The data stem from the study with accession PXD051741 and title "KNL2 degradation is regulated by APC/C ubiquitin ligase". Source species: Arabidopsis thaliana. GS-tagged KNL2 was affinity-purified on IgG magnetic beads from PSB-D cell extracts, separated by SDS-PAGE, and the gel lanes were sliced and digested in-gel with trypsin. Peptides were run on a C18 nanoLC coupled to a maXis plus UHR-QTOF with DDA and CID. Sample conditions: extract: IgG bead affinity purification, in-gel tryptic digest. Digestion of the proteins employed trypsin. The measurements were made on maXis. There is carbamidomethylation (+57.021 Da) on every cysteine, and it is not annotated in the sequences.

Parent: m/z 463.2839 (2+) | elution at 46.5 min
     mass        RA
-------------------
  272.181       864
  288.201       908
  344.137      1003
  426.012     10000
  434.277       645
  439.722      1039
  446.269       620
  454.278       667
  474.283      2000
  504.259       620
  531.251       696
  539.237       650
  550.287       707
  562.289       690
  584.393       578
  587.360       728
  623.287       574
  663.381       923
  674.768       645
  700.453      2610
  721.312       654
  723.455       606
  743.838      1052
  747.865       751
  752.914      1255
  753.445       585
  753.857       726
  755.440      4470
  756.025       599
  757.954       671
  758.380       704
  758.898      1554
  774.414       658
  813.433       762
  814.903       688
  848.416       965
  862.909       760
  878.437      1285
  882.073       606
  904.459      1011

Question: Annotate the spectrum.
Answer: 288.201 -> y2 +LR, 474.283 -> y3 +W, 587.360 -> y4 +I, 700.453 -> y5 +L, 434.277 -> b4-H2O, 454.278 -> precursor-H2O++

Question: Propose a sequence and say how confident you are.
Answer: QPLIWLR
Probability: 98%

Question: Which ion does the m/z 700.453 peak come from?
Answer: The peak at m/z 700.453 is the ion y5, which here means the last 5 residues (LIWLR), charge 1+.

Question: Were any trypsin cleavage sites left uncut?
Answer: None present.